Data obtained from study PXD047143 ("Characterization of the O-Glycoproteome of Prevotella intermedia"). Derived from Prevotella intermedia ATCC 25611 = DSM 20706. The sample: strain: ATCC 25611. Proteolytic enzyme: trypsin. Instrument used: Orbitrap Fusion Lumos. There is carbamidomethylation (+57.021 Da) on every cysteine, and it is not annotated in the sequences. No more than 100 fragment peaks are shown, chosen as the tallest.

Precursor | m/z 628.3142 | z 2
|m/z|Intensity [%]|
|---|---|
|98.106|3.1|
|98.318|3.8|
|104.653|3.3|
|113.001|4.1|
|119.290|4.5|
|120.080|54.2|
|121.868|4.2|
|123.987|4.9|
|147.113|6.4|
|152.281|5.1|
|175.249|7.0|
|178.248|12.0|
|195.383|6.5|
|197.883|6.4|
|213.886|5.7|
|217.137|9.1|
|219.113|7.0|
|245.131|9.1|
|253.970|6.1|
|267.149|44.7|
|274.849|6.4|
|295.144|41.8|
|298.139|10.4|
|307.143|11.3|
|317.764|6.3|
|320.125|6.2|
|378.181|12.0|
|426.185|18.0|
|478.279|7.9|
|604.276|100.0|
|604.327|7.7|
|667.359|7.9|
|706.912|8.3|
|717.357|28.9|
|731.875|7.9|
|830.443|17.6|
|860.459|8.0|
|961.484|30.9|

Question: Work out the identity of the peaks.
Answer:
604.276: y5
120.080: imm F
267.149: a2
295.144: b2
961.484: y8
717.357: y6
426.185: b3
830.443: y7
378.181: y3
307.143: y2
298.139: int(PEA)
217.137: int(ML-CO)
245.131: int(ML)
147.113: y1

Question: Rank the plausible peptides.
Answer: FFMLIPEACK (confidence 0.99)

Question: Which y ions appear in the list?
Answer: y1, y2, y3, y5, y6, y7 and y8.

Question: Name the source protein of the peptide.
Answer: Polysaccharide biosynthesis protein (CTI18_07575, A0A2G8ICG1), residues 501 to 510; number of other genes with the same peptide: 13.

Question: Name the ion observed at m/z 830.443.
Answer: The ion observed at m/z 830.443 is y7. It represents the last 7 residues (LIPEACK), charge 1+.